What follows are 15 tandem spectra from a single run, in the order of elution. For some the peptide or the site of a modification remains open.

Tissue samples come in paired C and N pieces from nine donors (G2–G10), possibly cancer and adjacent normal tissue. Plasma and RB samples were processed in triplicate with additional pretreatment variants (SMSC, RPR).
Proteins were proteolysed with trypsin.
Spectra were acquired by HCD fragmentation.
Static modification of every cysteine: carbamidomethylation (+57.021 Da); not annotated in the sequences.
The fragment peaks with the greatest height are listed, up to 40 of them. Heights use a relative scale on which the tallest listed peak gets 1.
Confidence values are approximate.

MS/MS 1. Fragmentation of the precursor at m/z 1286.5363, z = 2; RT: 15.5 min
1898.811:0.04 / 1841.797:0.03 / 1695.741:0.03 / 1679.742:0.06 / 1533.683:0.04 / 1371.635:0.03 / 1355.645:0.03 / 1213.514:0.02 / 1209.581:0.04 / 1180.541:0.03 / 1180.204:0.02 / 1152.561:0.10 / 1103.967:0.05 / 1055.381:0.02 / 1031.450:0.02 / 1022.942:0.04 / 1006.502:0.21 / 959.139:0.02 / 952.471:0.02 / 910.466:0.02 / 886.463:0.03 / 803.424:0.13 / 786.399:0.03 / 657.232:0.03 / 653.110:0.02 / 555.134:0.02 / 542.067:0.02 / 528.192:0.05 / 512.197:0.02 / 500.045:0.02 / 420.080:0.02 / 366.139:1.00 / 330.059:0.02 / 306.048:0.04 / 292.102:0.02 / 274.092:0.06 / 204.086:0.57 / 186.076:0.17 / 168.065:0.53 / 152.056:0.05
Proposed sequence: unknown

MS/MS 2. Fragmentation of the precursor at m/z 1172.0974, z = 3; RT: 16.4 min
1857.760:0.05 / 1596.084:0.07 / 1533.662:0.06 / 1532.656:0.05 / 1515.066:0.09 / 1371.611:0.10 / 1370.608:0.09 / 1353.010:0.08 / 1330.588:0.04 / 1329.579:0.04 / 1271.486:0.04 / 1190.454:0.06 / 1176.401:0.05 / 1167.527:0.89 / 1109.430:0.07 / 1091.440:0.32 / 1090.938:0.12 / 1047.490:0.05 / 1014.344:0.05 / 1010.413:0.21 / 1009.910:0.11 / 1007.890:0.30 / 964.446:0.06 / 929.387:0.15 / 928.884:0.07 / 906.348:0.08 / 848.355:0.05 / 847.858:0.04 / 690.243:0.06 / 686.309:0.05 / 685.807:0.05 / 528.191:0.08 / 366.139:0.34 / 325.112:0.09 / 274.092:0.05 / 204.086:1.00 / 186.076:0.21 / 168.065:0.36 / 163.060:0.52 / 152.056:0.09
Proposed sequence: no peptide assigned

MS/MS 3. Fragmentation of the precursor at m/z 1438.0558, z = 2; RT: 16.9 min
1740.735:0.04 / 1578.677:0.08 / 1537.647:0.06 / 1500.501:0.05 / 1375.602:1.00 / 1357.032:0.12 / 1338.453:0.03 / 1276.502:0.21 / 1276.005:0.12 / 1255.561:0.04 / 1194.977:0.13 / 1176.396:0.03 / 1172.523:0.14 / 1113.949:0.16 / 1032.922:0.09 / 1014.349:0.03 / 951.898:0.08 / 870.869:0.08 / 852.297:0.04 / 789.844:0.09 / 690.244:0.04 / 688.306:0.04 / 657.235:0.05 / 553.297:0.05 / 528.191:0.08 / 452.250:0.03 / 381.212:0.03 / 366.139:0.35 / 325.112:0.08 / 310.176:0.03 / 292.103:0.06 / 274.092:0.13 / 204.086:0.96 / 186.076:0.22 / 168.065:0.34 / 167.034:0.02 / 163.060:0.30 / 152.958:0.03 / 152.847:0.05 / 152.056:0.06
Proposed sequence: AMSSNETAAYK, glycosylated (about 1703 Da of glycan, composition uncertain)
Confidence: fairly confident
Explained peaks: 310.18 y2, 381.21 y3, 452.25 y4, 553.30 y5, 168.07 ox HexNAc-2H2O, 186.08 ox HexNAc-H2O, 204.09 ox HexNAc, 366.14 ox HexHexNAc, 528.19 ox Hex2HexNAc, 688.31 Y1++, 789.84 Y2++, 870.87 Y3++, 951.90 Y4++, 1032.92 Y5++, 1172.52 Y0, 1375.60 Y1, 1578.68 Y2, 1740.74 Y3

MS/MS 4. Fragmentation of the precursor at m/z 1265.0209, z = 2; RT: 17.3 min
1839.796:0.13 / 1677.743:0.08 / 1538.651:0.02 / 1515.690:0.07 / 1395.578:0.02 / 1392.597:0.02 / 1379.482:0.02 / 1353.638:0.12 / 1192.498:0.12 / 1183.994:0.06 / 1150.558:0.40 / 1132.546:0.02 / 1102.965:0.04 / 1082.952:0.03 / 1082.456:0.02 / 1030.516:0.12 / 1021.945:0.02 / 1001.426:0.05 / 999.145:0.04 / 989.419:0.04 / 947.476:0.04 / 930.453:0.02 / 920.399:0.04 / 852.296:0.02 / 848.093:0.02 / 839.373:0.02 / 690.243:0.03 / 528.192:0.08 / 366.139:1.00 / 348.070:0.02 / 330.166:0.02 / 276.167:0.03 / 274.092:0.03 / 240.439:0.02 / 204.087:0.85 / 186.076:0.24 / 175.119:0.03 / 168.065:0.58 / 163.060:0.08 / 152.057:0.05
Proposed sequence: SELVNETR with an N-glycan of about 1582 Da, composition not settled
Confidence: fairly confident
Explained peaks: 175.12 y1, 276.17 y2, 330.17 b3, 168.07 ox HexNAc-2H2O, 186.08 ox HexNAc-H2O, 204.09 ox HexNAc, 366.14 ox HexHexNAc, 528.19 ox Hex2HexNAc, 839.37 Y4++, 920.40 Y5++, 947.48 Y0, 1150.56 Y1, 1353.64 Y2, 1515.69 Y3, 1677.74 Y4, 1839.80 Y5

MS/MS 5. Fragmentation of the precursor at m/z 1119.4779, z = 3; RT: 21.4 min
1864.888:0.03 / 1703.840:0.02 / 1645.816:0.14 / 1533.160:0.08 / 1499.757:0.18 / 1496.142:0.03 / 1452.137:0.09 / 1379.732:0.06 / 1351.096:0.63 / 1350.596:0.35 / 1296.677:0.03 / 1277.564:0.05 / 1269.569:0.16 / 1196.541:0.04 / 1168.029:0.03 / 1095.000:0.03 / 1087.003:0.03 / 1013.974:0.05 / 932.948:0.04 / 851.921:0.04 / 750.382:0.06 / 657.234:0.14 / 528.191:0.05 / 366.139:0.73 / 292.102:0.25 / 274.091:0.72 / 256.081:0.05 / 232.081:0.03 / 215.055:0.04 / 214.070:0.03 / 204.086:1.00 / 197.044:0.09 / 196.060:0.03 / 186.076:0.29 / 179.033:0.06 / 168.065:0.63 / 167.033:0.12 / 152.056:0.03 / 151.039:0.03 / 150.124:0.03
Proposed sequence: unassigned

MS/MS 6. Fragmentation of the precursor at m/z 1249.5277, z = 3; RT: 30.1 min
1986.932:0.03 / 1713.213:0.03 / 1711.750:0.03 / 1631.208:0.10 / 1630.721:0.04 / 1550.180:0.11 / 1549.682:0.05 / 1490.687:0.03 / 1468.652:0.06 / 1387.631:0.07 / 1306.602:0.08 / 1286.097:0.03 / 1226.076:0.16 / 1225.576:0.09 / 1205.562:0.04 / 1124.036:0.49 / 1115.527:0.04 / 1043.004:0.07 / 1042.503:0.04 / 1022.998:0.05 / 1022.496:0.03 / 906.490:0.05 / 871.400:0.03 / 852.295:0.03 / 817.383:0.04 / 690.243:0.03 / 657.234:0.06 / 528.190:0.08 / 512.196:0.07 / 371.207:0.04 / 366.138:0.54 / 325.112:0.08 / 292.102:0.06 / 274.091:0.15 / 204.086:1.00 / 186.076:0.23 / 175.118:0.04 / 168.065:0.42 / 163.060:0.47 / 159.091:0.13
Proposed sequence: unassigned

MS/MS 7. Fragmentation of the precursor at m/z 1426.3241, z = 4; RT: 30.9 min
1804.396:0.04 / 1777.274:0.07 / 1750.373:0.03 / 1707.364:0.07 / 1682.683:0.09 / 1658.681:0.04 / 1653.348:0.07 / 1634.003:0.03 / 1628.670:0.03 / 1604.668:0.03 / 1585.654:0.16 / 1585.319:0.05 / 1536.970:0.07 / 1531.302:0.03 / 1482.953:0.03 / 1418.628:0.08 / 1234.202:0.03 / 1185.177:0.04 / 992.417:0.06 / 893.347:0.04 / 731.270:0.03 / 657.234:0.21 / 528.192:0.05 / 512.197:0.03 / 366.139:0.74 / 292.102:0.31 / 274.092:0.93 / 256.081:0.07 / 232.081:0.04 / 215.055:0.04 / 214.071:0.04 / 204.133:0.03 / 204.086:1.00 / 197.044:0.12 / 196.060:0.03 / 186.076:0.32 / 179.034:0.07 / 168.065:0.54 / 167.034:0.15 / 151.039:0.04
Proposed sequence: unidentified

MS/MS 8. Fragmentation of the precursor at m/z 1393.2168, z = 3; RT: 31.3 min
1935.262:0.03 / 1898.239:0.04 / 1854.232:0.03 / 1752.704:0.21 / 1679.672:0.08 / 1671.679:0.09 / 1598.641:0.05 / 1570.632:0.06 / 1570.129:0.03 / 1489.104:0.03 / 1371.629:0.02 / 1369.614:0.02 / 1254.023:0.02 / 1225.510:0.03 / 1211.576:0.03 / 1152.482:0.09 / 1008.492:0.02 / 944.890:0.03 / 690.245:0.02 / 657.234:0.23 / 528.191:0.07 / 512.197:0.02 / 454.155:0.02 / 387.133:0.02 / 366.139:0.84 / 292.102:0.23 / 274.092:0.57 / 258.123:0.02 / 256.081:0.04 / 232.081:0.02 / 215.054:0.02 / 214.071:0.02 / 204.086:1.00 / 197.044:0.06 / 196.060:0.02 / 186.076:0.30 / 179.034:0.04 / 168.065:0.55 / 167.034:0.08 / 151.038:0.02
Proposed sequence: unidentified

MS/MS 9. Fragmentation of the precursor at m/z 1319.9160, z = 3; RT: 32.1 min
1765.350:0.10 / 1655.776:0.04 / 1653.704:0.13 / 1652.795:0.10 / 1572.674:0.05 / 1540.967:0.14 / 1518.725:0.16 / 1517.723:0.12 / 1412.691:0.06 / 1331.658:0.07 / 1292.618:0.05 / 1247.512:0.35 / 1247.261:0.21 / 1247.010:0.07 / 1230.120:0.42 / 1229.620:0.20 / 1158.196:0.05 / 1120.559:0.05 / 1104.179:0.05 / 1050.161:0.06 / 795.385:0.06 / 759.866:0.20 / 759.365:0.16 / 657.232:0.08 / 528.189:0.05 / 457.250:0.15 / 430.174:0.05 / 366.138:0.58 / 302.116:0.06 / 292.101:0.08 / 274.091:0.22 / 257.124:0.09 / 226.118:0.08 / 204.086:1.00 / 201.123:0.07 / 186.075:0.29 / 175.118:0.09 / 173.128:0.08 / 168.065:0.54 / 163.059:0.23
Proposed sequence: unidentified

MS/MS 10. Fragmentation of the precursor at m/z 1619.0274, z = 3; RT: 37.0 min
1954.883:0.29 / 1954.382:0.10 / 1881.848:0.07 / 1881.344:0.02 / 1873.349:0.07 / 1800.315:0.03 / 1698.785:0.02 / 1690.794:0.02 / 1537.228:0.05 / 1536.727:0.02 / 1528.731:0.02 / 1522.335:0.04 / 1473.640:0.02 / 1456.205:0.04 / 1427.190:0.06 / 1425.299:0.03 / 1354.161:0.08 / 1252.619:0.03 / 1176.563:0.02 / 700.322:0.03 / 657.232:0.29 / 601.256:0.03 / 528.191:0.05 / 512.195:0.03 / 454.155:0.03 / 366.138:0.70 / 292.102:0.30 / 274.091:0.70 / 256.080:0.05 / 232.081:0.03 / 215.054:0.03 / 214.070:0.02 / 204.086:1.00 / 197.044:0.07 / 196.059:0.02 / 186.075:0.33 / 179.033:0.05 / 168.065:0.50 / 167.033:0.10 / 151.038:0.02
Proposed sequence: not identified

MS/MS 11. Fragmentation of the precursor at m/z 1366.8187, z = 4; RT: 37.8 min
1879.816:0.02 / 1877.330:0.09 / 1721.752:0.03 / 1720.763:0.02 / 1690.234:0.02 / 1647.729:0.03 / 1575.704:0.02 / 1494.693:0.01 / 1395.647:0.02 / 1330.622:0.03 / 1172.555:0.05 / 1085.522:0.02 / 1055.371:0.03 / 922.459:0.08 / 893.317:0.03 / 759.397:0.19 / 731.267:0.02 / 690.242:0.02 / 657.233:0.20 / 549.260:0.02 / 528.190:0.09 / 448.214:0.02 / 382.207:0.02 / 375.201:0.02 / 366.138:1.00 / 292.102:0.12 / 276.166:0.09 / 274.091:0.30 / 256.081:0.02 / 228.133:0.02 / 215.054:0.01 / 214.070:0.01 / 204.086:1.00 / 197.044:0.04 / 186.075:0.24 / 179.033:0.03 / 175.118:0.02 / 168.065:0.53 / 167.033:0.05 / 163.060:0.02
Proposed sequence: unassigned

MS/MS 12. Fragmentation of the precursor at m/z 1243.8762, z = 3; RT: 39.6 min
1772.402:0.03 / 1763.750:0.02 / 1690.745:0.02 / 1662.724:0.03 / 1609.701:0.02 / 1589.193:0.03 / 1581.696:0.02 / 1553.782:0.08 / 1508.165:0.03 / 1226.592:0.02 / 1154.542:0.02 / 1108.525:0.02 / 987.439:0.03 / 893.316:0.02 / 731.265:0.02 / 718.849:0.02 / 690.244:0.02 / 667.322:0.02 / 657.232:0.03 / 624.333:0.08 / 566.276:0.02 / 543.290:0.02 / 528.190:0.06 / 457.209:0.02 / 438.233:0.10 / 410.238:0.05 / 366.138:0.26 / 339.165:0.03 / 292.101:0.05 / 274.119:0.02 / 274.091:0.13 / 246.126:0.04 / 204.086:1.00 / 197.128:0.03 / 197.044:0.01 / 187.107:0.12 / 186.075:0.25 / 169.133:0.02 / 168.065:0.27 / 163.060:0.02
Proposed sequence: not identified

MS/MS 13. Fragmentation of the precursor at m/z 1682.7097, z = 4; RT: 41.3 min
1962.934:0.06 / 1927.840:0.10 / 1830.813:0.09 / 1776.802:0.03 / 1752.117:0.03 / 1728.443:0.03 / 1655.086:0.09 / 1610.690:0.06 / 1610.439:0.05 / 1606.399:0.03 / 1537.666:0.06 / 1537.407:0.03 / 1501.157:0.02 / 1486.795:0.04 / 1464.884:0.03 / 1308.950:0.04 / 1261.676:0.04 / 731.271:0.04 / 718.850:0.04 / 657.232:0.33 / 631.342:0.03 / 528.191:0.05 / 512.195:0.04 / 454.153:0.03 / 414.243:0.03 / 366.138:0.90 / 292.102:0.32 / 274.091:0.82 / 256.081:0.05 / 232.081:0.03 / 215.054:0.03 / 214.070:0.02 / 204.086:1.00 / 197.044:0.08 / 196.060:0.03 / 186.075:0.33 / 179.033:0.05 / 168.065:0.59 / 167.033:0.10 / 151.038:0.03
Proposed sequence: no peptide assigned

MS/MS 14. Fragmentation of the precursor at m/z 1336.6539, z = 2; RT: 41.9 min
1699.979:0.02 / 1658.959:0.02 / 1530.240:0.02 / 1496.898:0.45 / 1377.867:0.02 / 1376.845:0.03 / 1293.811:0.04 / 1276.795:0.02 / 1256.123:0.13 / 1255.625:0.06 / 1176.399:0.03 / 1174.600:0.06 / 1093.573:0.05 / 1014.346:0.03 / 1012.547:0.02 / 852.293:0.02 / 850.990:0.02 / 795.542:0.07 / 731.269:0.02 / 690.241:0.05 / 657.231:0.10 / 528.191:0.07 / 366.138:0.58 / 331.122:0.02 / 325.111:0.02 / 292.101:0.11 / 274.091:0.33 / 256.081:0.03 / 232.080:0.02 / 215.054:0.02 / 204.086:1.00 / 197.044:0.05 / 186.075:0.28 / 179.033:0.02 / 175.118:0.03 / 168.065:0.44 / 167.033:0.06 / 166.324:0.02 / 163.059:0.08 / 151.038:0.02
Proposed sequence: unidentified

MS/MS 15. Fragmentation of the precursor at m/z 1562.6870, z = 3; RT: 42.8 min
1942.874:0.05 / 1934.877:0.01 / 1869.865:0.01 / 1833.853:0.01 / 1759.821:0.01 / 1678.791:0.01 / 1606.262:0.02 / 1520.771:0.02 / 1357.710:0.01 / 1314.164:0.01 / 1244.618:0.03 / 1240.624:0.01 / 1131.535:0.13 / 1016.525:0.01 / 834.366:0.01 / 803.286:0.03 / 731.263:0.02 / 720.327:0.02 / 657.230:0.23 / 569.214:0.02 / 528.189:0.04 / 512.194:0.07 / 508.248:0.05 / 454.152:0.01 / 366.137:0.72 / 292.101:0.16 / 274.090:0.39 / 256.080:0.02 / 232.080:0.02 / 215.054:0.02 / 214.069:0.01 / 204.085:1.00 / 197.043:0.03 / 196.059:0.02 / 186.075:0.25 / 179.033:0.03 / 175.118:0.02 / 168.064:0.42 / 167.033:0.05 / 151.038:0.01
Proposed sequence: no reliable match